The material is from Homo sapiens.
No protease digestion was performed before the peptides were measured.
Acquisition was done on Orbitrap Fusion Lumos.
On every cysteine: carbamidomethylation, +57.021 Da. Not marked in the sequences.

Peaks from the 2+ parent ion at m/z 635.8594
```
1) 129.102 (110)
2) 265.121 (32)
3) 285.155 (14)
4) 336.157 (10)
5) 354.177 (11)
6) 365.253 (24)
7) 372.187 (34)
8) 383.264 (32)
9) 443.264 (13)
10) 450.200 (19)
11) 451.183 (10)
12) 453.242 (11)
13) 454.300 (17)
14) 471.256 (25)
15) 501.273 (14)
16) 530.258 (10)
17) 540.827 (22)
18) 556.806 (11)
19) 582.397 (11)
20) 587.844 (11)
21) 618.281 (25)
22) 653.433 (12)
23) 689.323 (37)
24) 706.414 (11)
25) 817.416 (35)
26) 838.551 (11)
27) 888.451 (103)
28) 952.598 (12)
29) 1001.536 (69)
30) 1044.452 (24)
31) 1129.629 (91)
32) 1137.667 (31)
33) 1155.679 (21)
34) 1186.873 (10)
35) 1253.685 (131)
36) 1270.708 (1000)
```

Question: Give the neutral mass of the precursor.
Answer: That works out to 1269.704 Da: (m/z − 1.00728) × 2.

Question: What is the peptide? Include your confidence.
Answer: (ac)-VKLAKAGKNQGD (firm, 99%)

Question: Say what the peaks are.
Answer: parent = 1270.708, y9 = 888.451, y11 = 1129.629, y10 = 1001.536, y7 = 689.323, y8 = 817.416, b3 = 383.264, b11 = 1137.667, y6 = 618.281, b3-H2O = 365.253, b10++ = 540.827, b4 = 454.300, y10++ = 501.273, b9 = 952.598, b6 = 653.433, b5 = 582.397, y11-NH3++ = 556.806, b8 = 838.551, y7-H2O++ = 336.157

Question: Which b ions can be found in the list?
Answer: b3, b4, b5, b6, b8, b9, b10 and b11.

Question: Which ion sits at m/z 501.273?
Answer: The m/z 501.273 peak is y10++, meaning the last 10 residues (LAKAGKNQGD), charge 2+.